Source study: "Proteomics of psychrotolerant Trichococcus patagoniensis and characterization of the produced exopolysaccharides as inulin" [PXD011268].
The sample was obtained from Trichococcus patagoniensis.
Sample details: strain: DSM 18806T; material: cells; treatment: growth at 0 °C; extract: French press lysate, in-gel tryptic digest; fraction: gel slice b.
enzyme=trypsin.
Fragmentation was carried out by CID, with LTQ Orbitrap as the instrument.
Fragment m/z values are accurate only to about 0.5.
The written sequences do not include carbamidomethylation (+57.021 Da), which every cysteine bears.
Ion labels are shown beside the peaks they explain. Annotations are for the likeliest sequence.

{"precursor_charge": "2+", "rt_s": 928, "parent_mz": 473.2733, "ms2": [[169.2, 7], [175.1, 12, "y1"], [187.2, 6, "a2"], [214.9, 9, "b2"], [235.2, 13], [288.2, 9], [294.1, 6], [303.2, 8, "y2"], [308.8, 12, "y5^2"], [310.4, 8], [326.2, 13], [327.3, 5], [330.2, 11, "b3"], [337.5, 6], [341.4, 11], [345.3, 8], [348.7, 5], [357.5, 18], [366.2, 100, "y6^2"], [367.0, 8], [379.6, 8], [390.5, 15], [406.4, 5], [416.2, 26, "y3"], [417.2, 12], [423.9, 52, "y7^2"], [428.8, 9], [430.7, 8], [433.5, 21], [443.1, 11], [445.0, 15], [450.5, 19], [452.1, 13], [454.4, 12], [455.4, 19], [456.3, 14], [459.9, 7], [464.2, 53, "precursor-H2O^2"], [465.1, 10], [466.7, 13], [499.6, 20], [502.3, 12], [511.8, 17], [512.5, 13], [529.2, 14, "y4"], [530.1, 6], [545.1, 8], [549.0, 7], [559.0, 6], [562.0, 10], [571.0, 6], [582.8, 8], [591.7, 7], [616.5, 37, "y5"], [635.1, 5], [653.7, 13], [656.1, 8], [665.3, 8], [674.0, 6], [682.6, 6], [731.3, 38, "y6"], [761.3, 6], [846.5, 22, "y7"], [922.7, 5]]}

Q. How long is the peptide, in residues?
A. Its length is 8 residues.

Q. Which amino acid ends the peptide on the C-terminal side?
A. Arginine, R.

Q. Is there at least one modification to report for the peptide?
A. No modification to report.

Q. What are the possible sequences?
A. VDDSIIKR 99%

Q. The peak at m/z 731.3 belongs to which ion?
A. m/z 731.3 = y6; the last 6 residues (DSIIKR), charge 1+.

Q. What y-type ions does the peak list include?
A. y1, y2, y3, y4, y5, y6 and y7.

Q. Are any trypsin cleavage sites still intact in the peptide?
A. The peptide has 1, after K7.

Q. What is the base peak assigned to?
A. m/z 366.2, ion y6^2, the last 6 residues (DSIIKR), charge 2+.